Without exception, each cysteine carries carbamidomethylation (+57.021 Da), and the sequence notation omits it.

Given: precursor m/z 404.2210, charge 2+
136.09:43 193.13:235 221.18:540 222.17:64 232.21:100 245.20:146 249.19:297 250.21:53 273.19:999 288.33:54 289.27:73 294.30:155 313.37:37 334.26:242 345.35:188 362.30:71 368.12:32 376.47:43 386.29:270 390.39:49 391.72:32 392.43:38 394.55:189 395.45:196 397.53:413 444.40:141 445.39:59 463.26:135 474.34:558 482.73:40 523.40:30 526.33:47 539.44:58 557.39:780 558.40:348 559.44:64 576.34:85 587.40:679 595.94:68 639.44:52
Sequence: GYLEIGR, 0.98
Modified residues: none; Formula: C36H58N10O11; Precursor error: -1.5 ppm; Intensity explained: 41%; Backbone bonds with an ion: 4 of 6; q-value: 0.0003; Order taken from the database: G1-Y2, G6-R7
Ion assignments:
| m/z | ion |
|---|---|
| 232.21 | y2+ |
| 345.35 | y3+ |
| 474.34 | y4+ |
| 587.40 | y5+ |
| 294.30 | y5++ |
| 221.18 | b2+ |
| 334.26 | b3+ |
| 463.26 | b4+ |
| 576.34 | b5+ |
| 193.13 | a2+ |
| 395.45 | precursor-H2O++ |
| 136.09 | imm Y |

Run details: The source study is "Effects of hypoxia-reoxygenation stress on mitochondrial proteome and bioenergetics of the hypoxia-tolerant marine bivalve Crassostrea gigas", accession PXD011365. Sample species: Magallana gigas. Sample conditions: material: gill mitochondria; extract: phosphoprotein-enriched mitochondrial proteins. Protein cleavage by trypsin. MS2 resolution: low (0.5 m/z tolerance).